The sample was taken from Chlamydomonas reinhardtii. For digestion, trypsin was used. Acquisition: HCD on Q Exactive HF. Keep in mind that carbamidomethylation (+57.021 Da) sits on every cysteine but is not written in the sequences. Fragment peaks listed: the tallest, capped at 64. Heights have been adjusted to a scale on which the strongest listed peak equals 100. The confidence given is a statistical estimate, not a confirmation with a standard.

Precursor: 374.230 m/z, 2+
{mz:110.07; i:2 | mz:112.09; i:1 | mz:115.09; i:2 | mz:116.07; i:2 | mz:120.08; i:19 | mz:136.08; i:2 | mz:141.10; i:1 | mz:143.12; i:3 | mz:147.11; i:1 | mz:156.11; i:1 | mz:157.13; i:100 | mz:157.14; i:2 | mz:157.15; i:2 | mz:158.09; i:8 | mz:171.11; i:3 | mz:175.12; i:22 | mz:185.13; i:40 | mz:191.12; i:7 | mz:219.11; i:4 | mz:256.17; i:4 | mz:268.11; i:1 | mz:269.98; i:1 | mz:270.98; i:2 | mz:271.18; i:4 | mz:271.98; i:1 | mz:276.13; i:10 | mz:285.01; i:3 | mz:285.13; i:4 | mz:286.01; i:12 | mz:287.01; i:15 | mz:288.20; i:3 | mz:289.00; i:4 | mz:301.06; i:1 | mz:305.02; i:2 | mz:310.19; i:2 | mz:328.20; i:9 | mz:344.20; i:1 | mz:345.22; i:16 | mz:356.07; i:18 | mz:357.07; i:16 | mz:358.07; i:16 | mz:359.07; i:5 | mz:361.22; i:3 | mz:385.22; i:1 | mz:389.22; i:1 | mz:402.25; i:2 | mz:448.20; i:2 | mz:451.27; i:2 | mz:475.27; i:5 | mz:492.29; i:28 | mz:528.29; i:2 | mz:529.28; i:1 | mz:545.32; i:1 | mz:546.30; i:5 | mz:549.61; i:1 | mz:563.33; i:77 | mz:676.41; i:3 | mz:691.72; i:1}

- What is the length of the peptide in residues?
  A total of 7 residues.

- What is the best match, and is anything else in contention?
  ALAFGLR
Probability correct: 99%

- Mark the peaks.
  a2+	157.13
y5+	563.33
b2+	185.13
y4+	492.29
y1+	175.12
imm(F)	120.08
y3+	345.22
int(AFG)	276.13
y3-NH3+	328.20
y1-NH3+	158.09
int(AF-CO)	191.12
y4-NH3+	475.27
y5-NH3+	546.30
b3+	256.17
int(AF)	219.11
y2-NH3+	271.18
int(GL-CO)	143.12
y2+	288.20
int(GL)	171.11
y6+	676.41
b4-H2O+	385.22
int(LAFG)	389.22
imm(R-NH3)	112.09